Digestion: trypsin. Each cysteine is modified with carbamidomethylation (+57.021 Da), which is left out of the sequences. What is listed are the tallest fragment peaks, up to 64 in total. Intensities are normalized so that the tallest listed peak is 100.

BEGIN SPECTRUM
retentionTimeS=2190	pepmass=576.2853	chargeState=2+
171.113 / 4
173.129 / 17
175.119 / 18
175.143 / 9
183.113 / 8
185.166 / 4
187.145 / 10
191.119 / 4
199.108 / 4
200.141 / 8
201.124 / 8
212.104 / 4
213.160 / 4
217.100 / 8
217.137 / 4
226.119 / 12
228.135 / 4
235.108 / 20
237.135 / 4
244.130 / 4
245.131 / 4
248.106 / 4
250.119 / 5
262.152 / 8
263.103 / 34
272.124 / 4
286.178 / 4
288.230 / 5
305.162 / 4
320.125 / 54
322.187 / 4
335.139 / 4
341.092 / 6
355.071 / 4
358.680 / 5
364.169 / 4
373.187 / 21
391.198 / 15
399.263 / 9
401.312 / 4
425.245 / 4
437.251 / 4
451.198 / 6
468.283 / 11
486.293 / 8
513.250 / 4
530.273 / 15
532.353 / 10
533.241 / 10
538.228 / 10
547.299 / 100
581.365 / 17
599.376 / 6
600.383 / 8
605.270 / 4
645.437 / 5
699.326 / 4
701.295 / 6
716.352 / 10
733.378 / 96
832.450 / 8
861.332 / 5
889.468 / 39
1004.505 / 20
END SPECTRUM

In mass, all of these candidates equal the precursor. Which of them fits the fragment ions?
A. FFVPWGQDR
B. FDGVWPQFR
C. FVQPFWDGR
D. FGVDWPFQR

Answer: B (FDGVWPQFR).

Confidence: high, 99%
Matched peaks: y1 = 175.119; int PQ = 226.119; a2 = 235.108; b2 = 263.103; int DGV = 272.124; y2-NH3 = 305.162; b3 = 320.125; y2 = 322.187; y5-NH3^2 = 358.680; int PQF = 373.187; y4-NH3 = 530.273; y4 = 547.299; b5 = 605.270; y5-NH3 = 716.352; y5 = 733.378; y6 = 832.450; y7 = 889.468; y8 = 1004.505